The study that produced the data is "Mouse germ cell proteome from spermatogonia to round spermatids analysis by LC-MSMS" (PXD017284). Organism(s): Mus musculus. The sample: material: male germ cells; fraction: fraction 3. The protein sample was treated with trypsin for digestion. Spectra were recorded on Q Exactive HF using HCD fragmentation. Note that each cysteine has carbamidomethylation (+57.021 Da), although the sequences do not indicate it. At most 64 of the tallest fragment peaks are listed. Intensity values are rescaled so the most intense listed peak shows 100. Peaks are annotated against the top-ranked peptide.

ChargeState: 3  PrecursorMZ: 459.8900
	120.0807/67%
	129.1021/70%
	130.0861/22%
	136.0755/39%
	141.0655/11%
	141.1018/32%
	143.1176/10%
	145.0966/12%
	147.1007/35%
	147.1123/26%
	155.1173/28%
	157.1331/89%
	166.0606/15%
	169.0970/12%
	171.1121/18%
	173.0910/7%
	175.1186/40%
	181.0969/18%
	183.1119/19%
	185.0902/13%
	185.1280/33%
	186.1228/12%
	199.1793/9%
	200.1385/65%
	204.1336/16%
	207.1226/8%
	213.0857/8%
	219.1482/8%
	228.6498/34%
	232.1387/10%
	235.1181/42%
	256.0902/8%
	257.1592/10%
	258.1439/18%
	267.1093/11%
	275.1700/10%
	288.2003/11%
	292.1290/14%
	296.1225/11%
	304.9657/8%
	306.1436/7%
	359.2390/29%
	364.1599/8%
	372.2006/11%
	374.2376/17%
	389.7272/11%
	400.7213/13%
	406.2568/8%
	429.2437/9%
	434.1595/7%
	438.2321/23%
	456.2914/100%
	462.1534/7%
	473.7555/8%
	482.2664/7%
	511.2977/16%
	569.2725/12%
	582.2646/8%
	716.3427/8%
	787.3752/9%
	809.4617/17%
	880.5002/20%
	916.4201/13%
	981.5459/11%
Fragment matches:
- 147.1123: y1
- 275.1700: y2
- 438.2321: y3
- 569.2725: y4
- 716.3427: y5
- 787.3752: y6
- 916.4201: y7
- 129.1021: y1-H2O
- 130.0861: y1-NH3
- 257.1592: y2-H2O
- 258.1439: y2-NH3
- 200.1385: a2
- 364.1599: int PHE
- 582.2646: int PHEAF
- 120.0807: imm F
- 136.0755: imm Y
Best match: NIPHEAFMYQK (99%)
Chemical formula: C63H92N16O17S; Mass error: -4.7 ppm; Intensity explained: 31%; Backbone bonds with an ion: 7 of 10; Source protein: 4'-phosphopantetheine phosphatase (Pank4, Q80YV4); Protein positions: 161-171; Species: Mus musculus; Measured neutral mass: 1376.648 Da; Residues whose order the peaks leave open: N1-H4
Probable co-eluting peptide: ALDPTAGQLHGLGK [z=3] - b2 185.1280, y2 204.1336, y4 374.2376, y5 511.2977, y8 809.4617, y9 880.5002, y10 981.5459